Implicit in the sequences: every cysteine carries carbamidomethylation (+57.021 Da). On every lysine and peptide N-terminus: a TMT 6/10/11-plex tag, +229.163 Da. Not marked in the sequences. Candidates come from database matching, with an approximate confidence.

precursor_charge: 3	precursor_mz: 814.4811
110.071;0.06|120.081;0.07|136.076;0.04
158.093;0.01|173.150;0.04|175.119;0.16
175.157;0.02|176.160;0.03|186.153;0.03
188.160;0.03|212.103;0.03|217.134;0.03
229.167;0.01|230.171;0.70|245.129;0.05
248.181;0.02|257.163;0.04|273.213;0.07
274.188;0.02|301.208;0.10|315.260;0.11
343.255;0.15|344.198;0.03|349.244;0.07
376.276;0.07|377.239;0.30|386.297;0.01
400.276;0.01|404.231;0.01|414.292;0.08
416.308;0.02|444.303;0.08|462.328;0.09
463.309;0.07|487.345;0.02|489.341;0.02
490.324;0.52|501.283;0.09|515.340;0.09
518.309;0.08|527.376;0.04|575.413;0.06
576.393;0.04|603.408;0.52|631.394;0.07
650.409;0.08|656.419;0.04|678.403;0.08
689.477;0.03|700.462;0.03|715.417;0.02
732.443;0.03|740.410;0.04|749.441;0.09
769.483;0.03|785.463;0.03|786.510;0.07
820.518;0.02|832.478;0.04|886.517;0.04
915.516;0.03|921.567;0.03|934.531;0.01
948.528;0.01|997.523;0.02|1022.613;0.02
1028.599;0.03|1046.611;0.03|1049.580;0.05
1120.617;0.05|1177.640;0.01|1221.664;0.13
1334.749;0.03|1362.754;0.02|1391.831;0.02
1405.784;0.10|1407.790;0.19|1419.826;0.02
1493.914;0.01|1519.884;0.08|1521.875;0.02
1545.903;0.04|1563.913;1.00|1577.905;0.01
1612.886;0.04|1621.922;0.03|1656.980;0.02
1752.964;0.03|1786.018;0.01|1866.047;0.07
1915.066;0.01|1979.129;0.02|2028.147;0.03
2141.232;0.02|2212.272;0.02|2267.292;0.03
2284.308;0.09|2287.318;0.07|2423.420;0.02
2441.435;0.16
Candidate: ALLEEYNKTTMLLSK, fairly high, 90%
PTMs: only the fixed ones | Elemental formula: C102[13C]12H192N21[15N]3O31S | Bonds covered: 13 of 14 | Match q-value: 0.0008 | Source protein: Dynactin subunit 3 (DCTN3, O75935) | Residues: 149-163 | Organism: Homo sapiens | Observed mass: 2440.421 Da | Order taken from the database: N7-K8
Ion assignments: y1 +K (376.276), y2 +S (463.309), y3 +L (576.393), y4 +L (689.477), y5 +M (820.518), y6 +T (921.567), y7 +T (1022.613), y9 +NK (1493.914), y10 +Y (1656.980), y11 +E (1786.018), y12 +E (1915.066), y13 +L (2028.147), y14 +L (2141.232), b1 +A (301.208), b2 +L (414.292), b3 +L (527.376), b4 +E (656.419), b5 +E (785.463), b6 +Y (948.528), b8 +NK (1419.826), b10 +TT (1621.922), b11 +M (1752.964), b12 +L (1866.047), b13 +L (1979.129), a1 (273.213), a2 (386.297), a8 (1391.831), precursor (2441.435), immonium Y (136.076), whole tag (230.171)

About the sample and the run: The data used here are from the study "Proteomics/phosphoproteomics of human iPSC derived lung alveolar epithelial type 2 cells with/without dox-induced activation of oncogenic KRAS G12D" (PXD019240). Material from Homo sapiens was analysed. Conditions of this sample: strain: iPSC line with NKX2-1 GFP and SFTPC tdTomato reporters; material: iPSC-derived alveolar epithelial type 2 cells; genotype: doxycycline-inducible KRAS G12D in AAVS1; extract: whole proteome; tmt mix: doxycycline vs vehicle. Protease for the digest: trypsin. MS/MS acquired on Q Exactive HF-X. Processing: isotope clusters collapsed and converted to charge 1; other peaks left as measured.